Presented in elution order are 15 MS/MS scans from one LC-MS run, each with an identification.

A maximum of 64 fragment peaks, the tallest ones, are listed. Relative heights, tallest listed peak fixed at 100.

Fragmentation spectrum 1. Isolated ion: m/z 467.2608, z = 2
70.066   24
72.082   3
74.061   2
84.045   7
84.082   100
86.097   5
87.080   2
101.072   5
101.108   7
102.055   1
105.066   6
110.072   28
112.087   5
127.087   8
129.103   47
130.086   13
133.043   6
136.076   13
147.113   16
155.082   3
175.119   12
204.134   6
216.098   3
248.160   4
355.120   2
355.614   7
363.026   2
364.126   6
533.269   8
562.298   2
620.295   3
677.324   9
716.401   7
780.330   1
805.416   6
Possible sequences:
#1 KKDWQTK (confidence 90%)
Modified residues: none | Monoisotopic mass: 932.5080 Da | Matched intensity: 58% | Bond coverage: 5 of 6
Annotation:
70.066   24 = unknown
72.082   3 = unknown
74.061   2 = imm T
84.045   7 = imm Q-NH3
84.082   100 = imm K-NH3
86.097   5 = unknown
87.080   2 = unknown
101.072   5 = imm Q
101.108   7 = a1+
102.055   1 = unknown
105.066   6 = unknown
110.072   28 = unknown
112.087   5 = unknown
127.087   8 = unknown
129.103   47 = y1-H2O+
130.086   13 = y1-NH3+
133.043   6 = unknown
136.076   13 = unknown
147.113   16 = y1+
155.082   3 = unknown
175.119   12 = unknown
204.134   6 = unknown
216.098   3 = unknown
248.160   4 = y2+
355.120   2 = unknown
355.614   7 = unknown
363.026   2 = unknown
364.126   6 = unknown
533.269   8 = unknown
562.298   2 = y4+
620.295   3 = unknown
677.324   9 = y5+
716.401   7 = unknown
780.330   1 = unknown
805.416   6 = y6+

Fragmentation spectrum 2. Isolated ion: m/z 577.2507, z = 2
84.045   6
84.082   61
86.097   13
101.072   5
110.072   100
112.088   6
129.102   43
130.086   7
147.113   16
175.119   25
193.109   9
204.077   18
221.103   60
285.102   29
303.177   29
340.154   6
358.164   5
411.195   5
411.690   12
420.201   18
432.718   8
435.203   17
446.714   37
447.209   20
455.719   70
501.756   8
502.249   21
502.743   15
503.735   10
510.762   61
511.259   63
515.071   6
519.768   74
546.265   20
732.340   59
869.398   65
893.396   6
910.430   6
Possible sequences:
#1 M[Oxidation]HHWNEQR (confidence 99%)
Modified residues: oxidation on M1 | Monoisotopic mass: 1152.4883 Da | Matched intensity: 42% | Bond coverage: 6 of 7
Annotation:
84.045   6 = imm E-H2O
84.082   61 = unknown
86.097   13 = unknown
101.072   5 = imm Q
110.072   100 = imm H
112.088   6 = imm R-NH3
129.102   43 = unknown
130.086   7 = unknown
147.113   16 = unknown
175.119   25 = y1+
193.109   9 = unknown
204.077   18 = unknown
221.103   60 = b2-CH4SO+
285.102   29 = b2+
303.177   29 = y2+
340.154   6 = unknown
358.164   5 = y5-NH3++
411.195   5 = unknown
411.690   12 = unknown
420.201   18 = unknown
432.718   8 = unknown
435.203   17 = y6++
446.714   37 = unknown
447.209   20 = unknown
455.719   70 = unknown
501.756   8 = unknown
502.249   21 = unknown
502.743   15 = unknown
503.735   10 = y7++
510.762   61 = unknown
511.259   63 = unknown
515.071   6 = unknown
519.768   74 = unknown
546.265   20 = y4+
732.340   59 = y5+
869.398   65 = y6+
893.396   6 = unknown
910.430   6 = unknown

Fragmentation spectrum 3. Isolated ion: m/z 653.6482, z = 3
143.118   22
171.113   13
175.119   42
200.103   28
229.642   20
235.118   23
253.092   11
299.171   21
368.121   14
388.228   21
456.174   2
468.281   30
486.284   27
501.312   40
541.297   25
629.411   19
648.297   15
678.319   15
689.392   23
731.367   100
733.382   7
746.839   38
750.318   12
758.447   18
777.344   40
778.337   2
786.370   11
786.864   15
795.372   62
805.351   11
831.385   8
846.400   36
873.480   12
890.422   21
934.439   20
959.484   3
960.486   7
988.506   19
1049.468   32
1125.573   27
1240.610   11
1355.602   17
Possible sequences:
#1 VAQAPHDDHDDEKLAAAR (confidence 99%)
Modified residues: none | Monoisotopic mass: 1957.9242 Da | Matched intensity: 57% | Bond coverage: 14 of 17
Annotation:
143.118   22 = a2+
171.113   13 = b2+
175.119   42 = y1+
200.103   28 = int. AQ
229.642   20 = unknown
235.118   23 = int. PH
253.092   11 = int. HD
299.171   21 = b3+
368.121   14 = int. HDD
388.228   21 = y4+
456.174   2 = unknown
468.281   30 = unknown
486.284   27 = unknown
501.312   40 = y5+
541.297   25 = unknown
629.411   19 = y6+
648.297   15 = unknown
678.319   15 = y12++
689.392   23 = unknown
731.367   100 = unknown
733.382   7 = unknown
746.839   38 = y13++
750.318   12 = unknown
758.447   18 = y7+
777.344   40 = b14-H2O++
778.337   2 = unknown
786.370   11 = b14++
786.864   15 = y14-NH3++
795.372   62 = y14++
805.351   11 = unknown
831.385   8 = unknown
846.400   36 = unknown
873.480   12 = y8+
890.422   21 = unknown
934.439   20 = unknown
959.484   3 = unknown
960.486   7 = unknown
988.506   19 = y9+
1049.468   32 = unknown
1125.573   27 = y10+
1240.610   11 = y11+
1355.602   17 = y12+

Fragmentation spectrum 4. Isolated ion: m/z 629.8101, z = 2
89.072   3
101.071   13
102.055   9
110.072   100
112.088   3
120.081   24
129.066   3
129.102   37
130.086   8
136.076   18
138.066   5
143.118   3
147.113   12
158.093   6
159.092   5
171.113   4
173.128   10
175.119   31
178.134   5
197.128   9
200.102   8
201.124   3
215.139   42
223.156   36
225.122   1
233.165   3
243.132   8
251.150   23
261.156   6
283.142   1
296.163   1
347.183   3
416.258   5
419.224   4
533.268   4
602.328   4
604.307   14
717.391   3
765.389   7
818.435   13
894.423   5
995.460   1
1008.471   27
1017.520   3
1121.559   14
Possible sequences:
#1 HLNEYGEAGLR (confidence 99%)
Modified residues: none | Monoisotopic mass: 1257.6102 Da | Matched intensity: 57% | Bond coverage: 7 of 10
Annotation:
89.072   3 = unknown
101.071   13 = int. AG-CO
102.055   9 = imm E
110.072   100 = imm H
112.088   3 = imm R-NH3
120.081   24 = unknown
129.066   3 = int. AG
129.102   37 = unknown
130.086   8 = unknown
136.076   18 = imm Y
138.066   5 = unknown
143.118   3 = int. GL-CO
147.113   12 = unknown
158.093   6 = y1-NH3+
159.092   5 = unknown
171.113   4 = int. GL
173.128   10 = unknown
175.119   31 = y1+
178.134   5 = unknown
197.128   9 = unknown
200.102   8 = unknown
201.124   3 = unknown
215.139   42 = unknown
223.156   36 = a2+
225.122   1 = unknown
233.165   3 = unknown
243.132   8 = unknown
251.150   23 = b2+
261.156   6 = unknown
283.142   1 = unknown
296.163   1 = unknown
347.183   3 = b3-H2O+
416.258   5 = y4+
419.224   4 = unknown
533.268   4 = unknown
602.328   4 = y6+
604.307   14 = unknown
717.391   3 = unknown
765.389   7 = y7+
818.435   13 = unknown
894.423   5 = y8+
995.460   1 = unknown
1008.471   27 = y9+
1017.520   3 = unknown
1121.559   14 = y10+
Likely also present: EIAQTIANSANK [z=2] - y1+ 147.11, b2+ 243.13, y2+ 261.16, y4+ 419.22, y5+ 533.27, y6+ 604.31, y7+ 717.39, y8+ 818.44

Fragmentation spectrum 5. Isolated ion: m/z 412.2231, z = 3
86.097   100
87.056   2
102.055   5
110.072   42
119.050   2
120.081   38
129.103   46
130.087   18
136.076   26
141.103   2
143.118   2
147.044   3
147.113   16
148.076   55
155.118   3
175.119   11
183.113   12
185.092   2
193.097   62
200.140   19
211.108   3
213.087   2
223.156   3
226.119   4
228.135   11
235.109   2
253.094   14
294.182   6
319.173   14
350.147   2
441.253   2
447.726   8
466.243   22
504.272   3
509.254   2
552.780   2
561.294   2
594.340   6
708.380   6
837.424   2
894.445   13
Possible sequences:
#1 INLGENKFSGR (confidence 99%)
Modified residues: none | Monoisotopic mass: 1233.6466 Da | Matched intensity: 45% | Bond coverage: 9 of 10
Annotation:
86.097   100 = imm L/I
87.056   2 = imm N
102.055   5 = imm E
110.072   42 = unknown
119.050   2 = unknown
120.081   38 = imm F
129.103   46 = unknown
130.087   18 = unknown
136.076   26 = unknown
141.103   2 = unknown
143.118   2 = unknown
147.044   3 = unknown
147.113   16 = unknown
148.076   55 = unknown
155.118   3 = unknown
175.119   11 = y1+
183.113   12 = unknown
185.092   2 = unknown
193.097   62 = unknown
200.140   19 = a2+
211.108   3 = b2-NH3+
213.087   2 = unknown
223.156   3 = unknown
226.119   4 = unknown
228.135   11 = b2+
235.109   2 = int. FS
253.094   14 = unknown
294.182   6 = unknown
319.173   14 = y3+
350.147   2 = unknown
441.253   2 = unknown
447.726   8 = y8++
466.243   22 = y4+
504.272   3 = y9++
509.254   2 = unknown
552.780   2 = y10-NH3++
561.294   2 = y10++
594.340   6 = y5+
708.380   6 = y6+
837.424   2 = y7+
894.445   13 = y8+

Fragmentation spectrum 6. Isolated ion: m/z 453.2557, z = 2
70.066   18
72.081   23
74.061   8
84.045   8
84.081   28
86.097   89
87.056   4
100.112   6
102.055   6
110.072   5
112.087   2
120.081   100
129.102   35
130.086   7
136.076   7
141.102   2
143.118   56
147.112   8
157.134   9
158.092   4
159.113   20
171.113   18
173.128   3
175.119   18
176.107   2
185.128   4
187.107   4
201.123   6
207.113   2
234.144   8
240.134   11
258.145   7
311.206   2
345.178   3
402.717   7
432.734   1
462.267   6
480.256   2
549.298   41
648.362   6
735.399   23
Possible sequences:
#1 GLSVSSLSR (confidence 99%)
Modified residues: none | Monoisotopic mass: 904.4978 Da | Matched intensity: 54% | Bond coverage: 5 of 8
Annotation:
70.066   18 = unknown
72.081   23 = imm V
74.061   8 = unknown
84.045   8 = unknown
84.081   28 = unknown
86.097   89 = imm L/I
87.056   4 = unknown
100.112   6 = unknown
102.055   6 = unknown
110.072   5 = unknown
112.087   2 = imm R-NH3
120.081   100 = unknown
129.102   35 = unknown
130.086   7 = unknown
136.076   7 = unknown
141.102   2 = unknown
143.118   56 = a2+
147.112   8 = unknown
157.134   9 = unknown
158.092   4 = y1-NH3+
159.113   20 = int. SV-CO
171.113   18 = b2+
173.128   3 = int. LS-CO
175.119   18 = y1+
176.107   2 = unknown
185.128   4 = unknown
187.107   4 = int. SV
201.123   6 = int. LS
207.113   2 = unknown
234.144   8 = unknown
240.134   11 = b3-H2O+
258.145   7 = b3+
311.206   2 = unknown
345.178   3 = unknown
402.717   7 = unknown
432.734   1 = unknown
462.267   6 = y4+
480.256   2 = unknown
549.298   41 = y5+
648.362   6 = y6+
735.399   23 = y7+

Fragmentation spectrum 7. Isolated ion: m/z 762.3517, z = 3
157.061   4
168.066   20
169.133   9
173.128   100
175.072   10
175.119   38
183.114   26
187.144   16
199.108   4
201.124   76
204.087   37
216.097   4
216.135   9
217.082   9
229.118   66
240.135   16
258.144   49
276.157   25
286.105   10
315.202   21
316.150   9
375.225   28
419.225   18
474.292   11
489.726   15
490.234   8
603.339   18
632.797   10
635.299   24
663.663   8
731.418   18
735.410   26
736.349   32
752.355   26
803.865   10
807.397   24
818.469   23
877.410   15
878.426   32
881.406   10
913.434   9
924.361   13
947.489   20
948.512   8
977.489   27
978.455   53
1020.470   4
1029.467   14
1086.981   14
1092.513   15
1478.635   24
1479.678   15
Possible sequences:
#1 LDSSEFKDDDGEESKEVVEK (confidence 99%)
Modified residues: none | Monoisotopic mass: 2284.0230 Da | Matched intensity: 37% | Bond coverage: 12 of 19
Annotation:
157.061   4 = unknown
168.066   20 = unknown
169.133   9 = unknown
173.128   100 = unknown
175.072   10 = unknown
175.119   38 = unknown
183.114   26 = unknown
187.144   16 = unknown
199.108   4 = unknown
201.124   76 = a2+
204.087   37 = unknown
216.097   4 = unknown
216.135   9 = unknown
217.082   9 = unknown
229.118   66 = b2+
240.135   16 = unknown
258.144   49 = y2-H2O+
276.157   25 = y2+
286.105   10 = unknown
315.202   21 = unknown
316.150   9 = b3+
375.225   28 = y3+
419.225   18 = unknown
474.292   11 = y4+
489.726   15 = unknown
490.234   8 = unknown
603.339   18 = y5+
632.797   10 = unknown
635.299   24 = unknown
663.663   8 = unknown
731.418   18 = y6+
735.410   26 = unknown
736.349   32 = unknown
752.355   26 = unknown
803.865   10 = y14++
807.397   24 = b7+
818.469   23 = y7+
877.410   15 = y15++
878.426   32 = unknown
881.406   10 = unknown
913.434   9 = unknown
924.361   13 = unknown
947.489   20 = y8+
948.512   8 = unknown
977.489   27 = unknown
978.455   53 = unknown
1020.470   4 = y18-NH3++
1029.467   14 = unknown
1086.981   14 = unknown
1092.513   15 = unknown
1478.635   24 = y13+
1479.678   15 = unknown

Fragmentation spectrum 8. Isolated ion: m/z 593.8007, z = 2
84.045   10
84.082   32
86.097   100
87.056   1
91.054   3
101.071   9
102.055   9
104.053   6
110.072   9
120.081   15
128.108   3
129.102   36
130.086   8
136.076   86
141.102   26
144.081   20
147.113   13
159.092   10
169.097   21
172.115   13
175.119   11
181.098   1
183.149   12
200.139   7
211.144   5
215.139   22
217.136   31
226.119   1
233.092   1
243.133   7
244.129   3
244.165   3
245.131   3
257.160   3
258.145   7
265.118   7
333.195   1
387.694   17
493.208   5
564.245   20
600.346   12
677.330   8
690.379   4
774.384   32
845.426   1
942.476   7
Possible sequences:
#1 MLPAPLAGC[Carbamidomethyl]EK (confidence 99%)
Modified residues: carbamidomethylation on C9 | Monoisotopic mass: 1185.5886 Da | Matched intensity: 52% | Bond coverage: 7 of 10
Annotation:
84.045   10 = imm E-H2O
84.082   32 = imm K-NH3
86.097   100 = imm L/I
87.056   1 = unknown
91.054   3 = unknown
101.071   9 = unknown
102.055   9 = imm E
104.053   6 = imm M
110.072   9 = unknown
120.081   15 = unknown
128.108   3 = unknown
129.102   36 = y1-H2O+
130.086   8 = y1-NH3+
136.076   86 = unknown
141.102   26 = unknown
144.081   20 = unknown
147.113   13 = y1+
159.092   10 = unknown
169.097   21 = unknown
172.115   13 = unknown
175.119   11 = unknown
181.098   1 = unknown
183.149   12 = unknown
200.139   7 = unknown
211.144   5 = unknown
215.139   22 = unknown
217.136   31 = a2+
226.119   1 = unknown
233.092   1 = unknown
243.133   7 = unknown
244.129   3 = unknown
244.165   3 = unknown
245.131   3 = b2+
257.160   3 = unknown
258.145   7 = y2-H2O+
265.118   7 = unknown
333.195   1 = unknown
387.694   17 = y7++
493.208   5 = y4+
564.245   20 = y5+
600.346   12 = unknown
677.330   8 = y6+
690.379   4 = unknown
774.384   32 = y7+
845.426   1 = y8+
942.476   7 = y9+

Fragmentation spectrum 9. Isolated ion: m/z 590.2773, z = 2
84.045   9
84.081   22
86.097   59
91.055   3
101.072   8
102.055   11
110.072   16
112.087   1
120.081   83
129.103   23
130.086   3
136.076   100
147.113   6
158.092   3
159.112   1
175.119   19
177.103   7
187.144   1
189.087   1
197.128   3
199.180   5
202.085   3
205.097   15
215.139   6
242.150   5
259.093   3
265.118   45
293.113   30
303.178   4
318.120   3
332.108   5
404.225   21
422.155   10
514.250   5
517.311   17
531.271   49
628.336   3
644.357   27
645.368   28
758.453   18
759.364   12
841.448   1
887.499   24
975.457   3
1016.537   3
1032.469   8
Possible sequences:
#1 FGSEDLPVC[Carbamidomethyl]R (confidence 99%)
Modified residues: carbamidomethylation on C9 | Monoisotopic mass: 1178.5390 Da | Matched intensity: 41% | Bond coverage: 5 of 9
Annotation:
84.045   9 = imm E-H2O
84.081   22 = unknown
86.097   59 = imm L/I
91.055   3 = unknown
101.072   8 = unknown
102.055   11 = imm E
110.072   16 = unknown
112.087   1 = imm R-NH3
120.081   83 = imm F
129.103   23 = unknown
130.086   3 = unknown
136.076   100 = unknown
147.113   6 = unknown
158.092   3 = y1-NH3+
159.112   1 = unknown
175.119   19 = y1+
177.103   7 = a2+
187.144   1 = unknown
189.087   1 = unknown
197.128   3 = unknown
199.180   5 = unknown
202.085   3 = unknown
205.097   15 = b2+
215.139   6 = unknown
242.150   5 = unknown
259.093   3 = unknown
265.118   45 = unknown
293.113   30 = unknown
303.178   4 = unknown
318.120   3 = y2-NH3+
332.108   5 = int. SED
404.225   21 = unknown
422.155   10 = unknown
514.250   5 = unknown
517.311   17 = unknown
531.271   49 = y4+
628.336   3 = unknown
644.357   27 = y5+
645.368   28 = unknown
758.453   18 = unknown
759.364   12 = unknown
841.448   1 = unknown
887.499   24 = unknown
975.457   3 = y8+
1016.537   3 = unknown
1032.469   8 = y9+
Likely also present: YEELQITAGR [z=2] - b2+ 293.11, y3+ 303.18, y4+ 404.23, b3+ 422.16, y5+ 517.31, y6+ 645.37, y7+ 758.45, y8+ 887.50, y9+ 1016.54

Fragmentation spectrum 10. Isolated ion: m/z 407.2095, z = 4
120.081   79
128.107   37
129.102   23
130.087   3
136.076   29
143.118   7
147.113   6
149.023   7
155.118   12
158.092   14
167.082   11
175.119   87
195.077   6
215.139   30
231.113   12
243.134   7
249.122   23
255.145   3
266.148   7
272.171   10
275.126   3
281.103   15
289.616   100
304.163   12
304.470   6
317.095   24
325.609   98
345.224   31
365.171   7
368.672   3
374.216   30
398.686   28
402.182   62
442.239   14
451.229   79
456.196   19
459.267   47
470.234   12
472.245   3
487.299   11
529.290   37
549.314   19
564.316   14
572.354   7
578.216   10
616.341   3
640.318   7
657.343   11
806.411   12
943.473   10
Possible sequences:
#1 LEFGVHHNQIFER (confidence 99%)
Modified residues: none | Monoisotopic mass: 1624.8110 Da | Matched intensity: 30% | Bond coverage: 7 of 12
Annotation:
120.081   79 = imm F
128.107   37 = unknown
129.102   23 = unknown
130.087   3 = unknown
136.076   29 = unknown
143.118   7 = unknown
147.113   6 = unknown
149.023   7 = unknown
155.118   12 = unknown
158.092   14 = y1-NH3+
167.082   11 = unknown
175.119   87 = y1+
195.077   6 = unknown
215.139   30 = a2+
231.113   12 = unknown
243.134   7 = b2+
249.122   23 = unknown
255.145   3 = unknown
266.148   7 = unknown
272.171   10 = unknown
275.126   3 = unknown
281.103   15 = unknown
289.616   100 = unknown
304.163   12 = y2+
304.470   6 = unknown
317.095   24 = unknown
325.609   98 = unknown
345.224   31 = unknown
365.171   7 = unknown
368.672   3 = unknown
374.216   30 = unknown
398.686   28 = unknown
402.182   62 = unknown
442.239   14 = unknown
451.229   79 = y3+
456.196   19 = unknown
459.267   47 = unknown
470.234   12 = unknown
472.245   3 = y7++
487.299   11 = unknown
529.290   37 = unknown
549.314   19 = unknown
564.316   14 = y4+
572.354   7 = unknown
578.216   10 = unknown
616.341   3 = unknown
640.318   7 = unknown
657.343   11 = unknown
806.411   12 = y6+
943.473   10 = y7+

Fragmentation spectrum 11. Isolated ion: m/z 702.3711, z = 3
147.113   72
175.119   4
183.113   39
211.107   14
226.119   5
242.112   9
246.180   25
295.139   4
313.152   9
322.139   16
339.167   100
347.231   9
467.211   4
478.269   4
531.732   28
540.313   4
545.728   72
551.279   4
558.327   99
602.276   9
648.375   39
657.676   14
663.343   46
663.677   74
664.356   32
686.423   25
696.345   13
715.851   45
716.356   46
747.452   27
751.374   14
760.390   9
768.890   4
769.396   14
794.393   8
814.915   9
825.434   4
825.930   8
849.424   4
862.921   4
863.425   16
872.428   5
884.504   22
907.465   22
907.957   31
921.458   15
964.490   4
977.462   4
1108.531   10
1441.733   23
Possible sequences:
#1 KTSAYISQNDLHVGIMTVK (confidence 99%)
Modified residues: none | Monoisotopic mass: 2104.0987 Da | Matched intensity: 28% | Bond coverage: 10 of 18
Annotation:
147.113   72 = y1+
175.119   4 = unknown
183.113   39 = unknown
211.107   14 = unknown
226.119   5 = unknown
242.112   9 = unknown
246.180   25 = y2+
295.139   4 = unknown
313.152   9 = unknown
322.139   16 = int. SAY
339.167   100 = unknown
347.231   9 = y3+
467.211   4 = unknown
478.269   4 = y4+
531.732   28 = unknown
540.313   4 = unknown
545.728   72 = unknown
551.279   4 = b5+
558.327   99 = unknown
602.276   9 = unknown
648.375   39 = y6+
657.676   14 = unknown
663.343   46 = unknown
663.677   74 = unknown
664.356   32 = b6+
686.423   25 = unknown
696.345   13 = unknown
715.851   45 = unknown
716.356   46 = unknown
747.452   27 = y7+
751.374   14 = unknown
760.390   9 = unknown
768.890   4 = unknown
769.396   14 = y14-NH3++
794.393   8 = unknown
814.915   9 = unknown
825.434   4 = unknown
825.930   8 = unknown
849.424   4 = unknown
862.921   4 = unknown
863.425   16 = unknown
872.428   5 = unknown
884.504   22 = y8+
907.465   22 = unknown
907.957   31 = unknown
921.458   15 = b17-H2O++
964.490   4 = unknown
977.462   4 = unknown
1108.531   10 = b10+
1441.733   23 = y13+

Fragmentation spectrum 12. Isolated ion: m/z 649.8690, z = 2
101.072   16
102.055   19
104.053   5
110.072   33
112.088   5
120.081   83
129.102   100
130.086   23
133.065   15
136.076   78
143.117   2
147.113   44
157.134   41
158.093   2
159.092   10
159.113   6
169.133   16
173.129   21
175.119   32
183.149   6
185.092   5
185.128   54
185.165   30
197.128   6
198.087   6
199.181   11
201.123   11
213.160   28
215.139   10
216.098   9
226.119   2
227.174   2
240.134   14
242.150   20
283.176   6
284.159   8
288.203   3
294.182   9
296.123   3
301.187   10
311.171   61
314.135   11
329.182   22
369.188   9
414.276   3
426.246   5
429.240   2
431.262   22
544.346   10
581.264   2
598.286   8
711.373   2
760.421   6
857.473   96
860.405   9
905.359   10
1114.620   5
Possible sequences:
#1 LAGSIPSEIGNLK (confidence 99%)
Modified residues: none | Monoisotopic mass: 1297.7242 Da | Matched intensity: 53% | Bond coverage: 8 of 12
Annotation:
101.072   16 = unknown
102.055   19 = imm E
104.053   5 = unknown
110.072   33 = unknown
112.088   5 = unknown
120.081   83 = unknown
129.102   100 = y1-H2O+
130.086   23 = y1-NH3+
133.065   15 = unknown
136.076   78 = unknown
143.117   2 = unknown
147.113   44 = y1+
157.134   41 = a2+
158.093   2 = unknown
159.092   10 = unknown
159.113   6 = unknown
169.133   16 = unknown
173.129   21 = unknown
175.119   32 = unknown
183.149   6 = unknown
185.092   5 = unknown
185.128   54 = b2+
185.165   30 = unknown
197.128   6 = unknown
198.087   6 = int. AGS-H2O
199.181   11 = unknown
201.123   11 = unknown
213.160   28 = unknown
215.139   10 = unknown
216.098   9 = int. AGS
226.119   2 = unknown
227.174   2 = unknown
240.134   14 = unknown
242.150   20 = b3+
283.176   6 = unknown
284.159   8 = unknown
288.203   3 = unknown
294.182   9 = unknown
296.123   3 = int. PSE-H2O
301.187   10 = a4+
311.171   61 = b4-H2O+
314.135   11 = int. PSE
329.182   22 = b4+
369.188   9 = unknown
414.276   3 = unknown
426.246   5 = unknown
429.240   2 = y8++
431.262   22 = y4+
544.346   10 = y5+
581.264   2 = unknown
598.286   8 = int. PSEIGN
711.373   2 = unknown
760.421   6 = y7+
857.473   96 = y8+
860.405   9 = unknown
905.359   10 = unknown
1114.620   5 = y11+

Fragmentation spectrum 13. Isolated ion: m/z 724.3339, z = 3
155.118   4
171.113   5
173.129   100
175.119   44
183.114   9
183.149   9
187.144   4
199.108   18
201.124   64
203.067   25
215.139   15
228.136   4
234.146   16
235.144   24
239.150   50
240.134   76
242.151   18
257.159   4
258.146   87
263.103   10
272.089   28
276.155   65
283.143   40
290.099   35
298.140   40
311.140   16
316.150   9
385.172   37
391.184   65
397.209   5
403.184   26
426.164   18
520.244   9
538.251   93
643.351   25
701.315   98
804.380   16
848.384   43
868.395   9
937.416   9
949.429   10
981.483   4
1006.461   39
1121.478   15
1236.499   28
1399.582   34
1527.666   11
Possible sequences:
#1 LSDSIQKYDDGTFYFDEK (confidence 99%)
Modified residues: none | Monoisotopic mass: 2169.9742 Da | Matched intensity: 76% | Bond coverage: 14 of 17
Annotation:
155.118   4 = unknown
171.113   5 = unknown
173.129   100 = a2+
175.119   44 = unknown
183.114   9 = b2-H2O+
183.149   9 = unknown
187.144   4 = unknown
199.108   18 = unknown
201.124   64 = b2+
203.067   25 = int. SD
215.139   15 = unknown
228.136   4 = unknown
234.146   16 = unknown
235.144   24 = unknown
239.150   50 = unknown
240.134   76 = unknown
242.151   18 = int. IQ
257.159   4 = int. QK
258.146   87 = y2-H2O+
263.103   10 = int. FD
272.089   28 = int. SDS-H2O
276.155   65 = y2+
283.143   40 = int. FY-CO
290.099   35 = int. SDS
298.140   40 = b3-H2O+
311.140   16 = int. FY
316.150   9 = b3+
385.172   37 = b4-H2O+
391.184   65 = y3+
397.209   5 = unknown
403.184   26 = b4+
426.164   18 = int. YFD
520.244   9 = y4-H2O+
538.251   93 = y4+
643.351   25 = unknown
701.315   98 = y5+
804.380   16 = unknown
848.384   43 = y6+
868.395   9 = unknown
937.416   9 = unknown
949.429   10 = y7+
981.483   4 = unknown
1006.461   39 = y8+
1121.478   15 = y9+
1236.499   28 = y10+
1399.582   34 = y11+
1527.666   11 = y12+

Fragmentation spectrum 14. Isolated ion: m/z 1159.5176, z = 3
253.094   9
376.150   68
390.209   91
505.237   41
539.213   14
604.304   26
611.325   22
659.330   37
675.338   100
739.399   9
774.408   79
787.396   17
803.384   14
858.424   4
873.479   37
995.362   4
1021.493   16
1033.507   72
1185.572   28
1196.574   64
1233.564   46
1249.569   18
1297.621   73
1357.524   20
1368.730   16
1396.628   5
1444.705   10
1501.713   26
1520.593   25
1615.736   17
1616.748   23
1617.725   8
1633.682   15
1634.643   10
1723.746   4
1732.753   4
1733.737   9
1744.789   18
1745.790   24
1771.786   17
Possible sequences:
#1 FTYNC[Carbamidomethyl]DGHTFNYLVENGFTYC[Carbamidomethyl]VVAVDSAGR (confidence 99%)
Modified residues: carbamidomethylation on C5 and carbamidomethylation on C21 | Monoisotopic mass: 3475.5238 Da | Matched intensity: 67% | Bond coverage: 17 of 29
Annotation:
253.094   9 = unknown
376.150   68 = unknown
390.209   91 = y4+
505.237   41 = y5+
539.213   14 = unknown
604.304   26 = y6+
611.325   22 = unknown
659.330   37 = unknown
675.338   100 = y7+
739.399   9 = unknown
774.408   79 = y8+
787.396   17 = unknown
803.384   14 = unknown
858.424   4 = unknown
873.479   37 = y9+
995.362   4 = b8+
1021.493   16 = unknown
1033.507   72 = y10+
1185.572   28 = unknown
1196.574   64 = y11+
1233.564   46 = unknown
1249.569   18 = unknown
1297.621   73 = y12+
1357.524   20 = b11+
1368.730   16 = unknown
1396.628   5 = unknown
1444.705   10 = y13+
1501.713   26 = y14+
1520.593   25 = b12+
1615.736   17 = y15+
1616.748   23 = y15+ isotope
1617.725   8 = unknown
1633.682   15 = b13+
1634.643   10 = unknown
1723.746   4 = unknown
1732.753   4 = b14+
1733.737   9 = unknown
1744.789   18 = y16+
1745.790   24 = y16+ isotope
1771.786   17 = unknown

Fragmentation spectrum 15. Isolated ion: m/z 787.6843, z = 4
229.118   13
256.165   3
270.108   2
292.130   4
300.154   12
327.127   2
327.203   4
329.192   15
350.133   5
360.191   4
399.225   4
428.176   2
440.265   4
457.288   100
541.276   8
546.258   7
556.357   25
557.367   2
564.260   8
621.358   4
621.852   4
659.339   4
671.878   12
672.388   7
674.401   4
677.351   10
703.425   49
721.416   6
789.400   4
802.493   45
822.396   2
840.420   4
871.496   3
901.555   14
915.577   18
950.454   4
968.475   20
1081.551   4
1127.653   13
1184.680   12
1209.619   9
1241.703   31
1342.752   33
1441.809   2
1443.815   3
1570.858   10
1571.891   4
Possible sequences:
#1 ITYADLYQLAGVVAVEVTGGPDIVFVPGRK (confidence 99%)
Modified residues: none | Monoisotopic mass: 3146.7016 Da | Matched intensity: 87% | Bond coverage: 17 of 29
Annotation:
229.118   13 = int. DL
256.165   3 = int. GVV
270.108   2 = int. GPD
292.130   4 = int. YQ
300.154   12 = int. ADL
327.127   2 = unknown
327.203   4 = int. AGVV
329.192   15 = unknown
350.133   5 = int. YAD
360.191   4 = b3-H2O+
399.225   4 = int. VAVE
428.176   2 = unknown
440.265   4 = y4-NH3+
457.288   100 = y4+
541.276   8 = unknown
546.258   7 = b5-H2O+
556.357   25 = y5+
557.367   2 = unknown
564.260   8 = b5+
621.358   4 = y12++
621.852   4 = unknown
659.339   4 = b6-H2O+
671.878   12 = y13++
672.388   7 = unknown
674.401   4 = unknown
677.351   10 = b6+
703.425   49 = y6+
721.416   6 = y14++
789.400   4 = unknown
802.493   45 = y7+
822.396   2 = b7-H2O+
840.420   4 = b7+
871.496   3 = unknown
901.555   14 = unknown
915.577   18 = y8+
950.454   4 = b8-H2O+
968.475   20 = b8+
1081.551   4 = b9+
1127.653   13 = y10+
1184.680   12 = y11+
1209.619   9 = b11+
1241.703   31 = y12+
1342.752   33 = y13+
1441.809   2 = y14+
1443.815   3 = unknown
1570.858   10 = y15+
1571.891   4 = unknown

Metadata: Biological source: Arabidopsis thaliana. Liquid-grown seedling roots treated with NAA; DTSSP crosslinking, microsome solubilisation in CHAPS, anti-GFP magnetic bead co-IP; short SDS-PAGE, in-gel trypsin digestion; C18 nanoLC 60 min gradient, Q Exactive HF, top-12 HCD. Sample conditions: strain: Col-0; material: roots; treatment: naphthyl acetic acid; dose: 5 µM; time: 3 days after treatment (17 days growth); medium: 0.3x Murashige and Skoog, 1% sucrose, liquid; extract: anti-GFP co-immunoprecipitation of crosslinked microsomes. For digestion, trypsin was used.